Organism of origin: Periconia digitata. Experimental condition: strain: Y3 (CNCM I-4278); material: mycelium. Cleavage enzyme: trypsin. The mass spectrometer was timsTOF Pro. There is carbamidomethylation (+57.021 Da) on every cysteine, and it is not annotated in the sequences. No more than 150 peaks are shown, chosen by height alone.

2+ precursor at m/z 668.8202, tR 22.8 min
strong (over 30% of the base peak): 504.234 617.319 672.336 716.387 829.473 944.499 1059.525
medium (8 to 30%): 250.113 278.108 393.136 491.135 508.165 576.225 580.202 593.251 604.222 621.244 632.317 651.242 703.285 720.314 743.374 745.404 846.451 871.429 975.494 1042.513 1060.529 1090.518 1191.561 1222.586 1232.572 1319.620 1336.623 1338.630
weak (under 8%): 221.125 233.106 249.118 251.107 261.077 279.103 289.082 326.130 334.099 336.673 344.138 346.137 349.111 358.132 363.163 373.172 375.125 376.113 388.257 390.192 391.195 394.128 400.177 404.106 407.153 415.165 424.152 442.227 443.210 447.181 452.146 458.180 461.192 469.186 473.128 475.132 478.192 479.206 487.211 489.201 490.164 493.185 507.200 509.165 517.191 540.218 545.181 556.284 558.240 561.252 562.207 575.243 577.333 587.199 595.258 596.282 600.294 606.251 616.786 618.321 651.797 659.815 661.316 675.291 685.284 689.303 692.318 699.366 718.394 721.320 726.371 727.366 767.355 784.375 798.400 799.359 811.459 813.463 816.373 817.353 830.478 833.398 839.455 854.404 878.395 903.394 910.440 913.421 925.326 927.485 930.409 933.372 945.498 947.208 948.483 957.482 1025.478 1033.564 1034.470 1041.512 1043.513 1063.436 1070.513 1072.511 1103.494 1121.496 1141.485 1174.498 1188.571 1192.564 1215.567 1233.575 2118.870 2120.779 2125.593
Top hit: NYDDLVINNEK
Certainty: confident, 99%
Chemical formula: C57H89N15O22
Bond coverage: 8 of 10
Organism: Periconia digitata
Neutral mass: 1335.626 Da
Residues the ladder does not order: N9-K11
Ions assigned: 1059.53 -> y(9), 716.39 -> y(6), 617.32 -> y(5), 944.50 -> y(8), 829.47 -> y(7), 504.23 -> y(4), 508.17 -> b(4), 250.11 -> a(2), 621.24 -> b(5), 1060.53 -> y(9) iso1, 593.25 -> a(5), 1222.59 -> y(10), 720.31 -> b(6), 703.29 -> b(6)-NH3, 1336.62 -> parent, 1042.51 -> y(9)-NH3, 604.22 -> b(5)-NH3, 491.14 -> b(4)-NH3, 393.14 -> b(3), 278.11 -> b(2), 659.82 -> parent-H2O++, 945.50 -> y(8) iso1, 443.21 -> internal DDLV, 692.32 -> a(6), 487.21 -> y(4)-NH3, 833.40 -> b(7), 830.48 -> y(7) iso1, 600.29 -> y(5)-NH3, 618.32 -> y(5) iso1, 699.37 -> y(6)-NH3, 1041.51 -> y(9)-H2O, 376.11 -> b(3)-NH3, 358.13 -> internal NNE, 390.19 -> y(3), 721.32 -> b(6) iso1, 927.49 -> y(8)-NH3, 373.17 -> y(3)-NH3, 816.37 -> b(7)-NH3, 375.13 -> b(3)-H2O, 811.46 -> y(7)-H2O, 509.17 -> b(4) iso1, 1043.51 -> y(9)-NH3 iso1, 930.41 -> b(8)-NH3, 391.20 -> y(3) iso1